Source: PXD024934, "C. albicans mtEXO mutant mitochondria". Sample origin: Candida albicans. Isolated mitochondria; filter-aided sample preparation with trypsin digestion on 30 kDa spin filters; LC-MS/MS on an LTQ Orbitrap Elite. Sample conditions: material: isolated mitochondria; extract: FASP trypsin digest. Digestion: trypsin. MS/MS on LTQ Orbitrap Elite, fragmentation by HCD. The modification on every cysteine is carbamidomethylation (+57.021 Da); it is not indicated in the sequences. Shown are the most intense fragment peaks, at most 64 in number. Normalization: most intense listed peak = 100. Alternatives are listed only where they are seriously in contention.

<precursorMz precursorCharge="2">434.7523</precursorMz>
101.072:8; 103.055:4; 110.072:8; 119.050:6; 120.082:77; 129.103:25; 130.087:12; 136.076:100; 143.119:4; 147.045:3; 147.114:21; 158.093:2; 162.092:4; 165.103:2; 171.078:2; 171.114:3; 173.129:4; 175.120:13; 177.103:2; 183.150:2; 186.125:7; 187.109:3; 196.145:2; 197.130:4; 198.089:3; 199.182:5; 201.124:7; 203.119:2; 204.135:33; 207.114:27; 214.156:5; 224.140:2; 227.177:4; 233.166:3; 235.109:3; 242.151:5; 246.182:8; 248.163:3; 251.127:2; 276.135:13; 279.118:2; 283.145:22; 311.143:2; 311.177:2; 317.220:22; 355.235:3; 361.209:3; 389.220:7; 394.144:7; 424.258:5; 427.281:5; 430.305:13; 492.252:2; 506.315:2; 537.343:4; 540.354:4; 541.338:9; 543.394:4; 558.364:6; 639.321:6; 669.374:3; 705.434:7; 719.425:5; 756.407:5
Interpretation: YFQLLGK
Confidence: secure, 99%
PTMs: none
Monoisotopic mass: 867.4854 Da
Precursor mass error: +5.3 ppm
Explained intensity: 70%
Cleavages seen: 6 of 6
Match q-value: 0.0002
Organism: Candida albicans
Observed mass: 867.490 Da
Peak identities: 136.076 = Imm-Y, 120.082 = Imm-F, 204.135 = y2+, 129.103 = y1-H2O+, 317.220 = y3+, 283.145 = a2+, 147.114 = y1+, 430.305 = y4+, 276.135 = int(FQ), 130.087 = y1-NH3+, 541.338 = y5-NH3+, 101.072 = Imm-Q, 389.220 = int(FQL), 186.125 = y2-H2O+, 705.434 = y6+, 558.364 = y5+, 199.182 = int(LL-CO), 214.156 = int(QL-CO), 242.151 = int(QL), 143.119 = int(LG-CO), 227.177 = int(LL), 171.114 = int(LG), 187.109 = y2-NH3+, 355.235 = int(QLL), 311.143 = b2+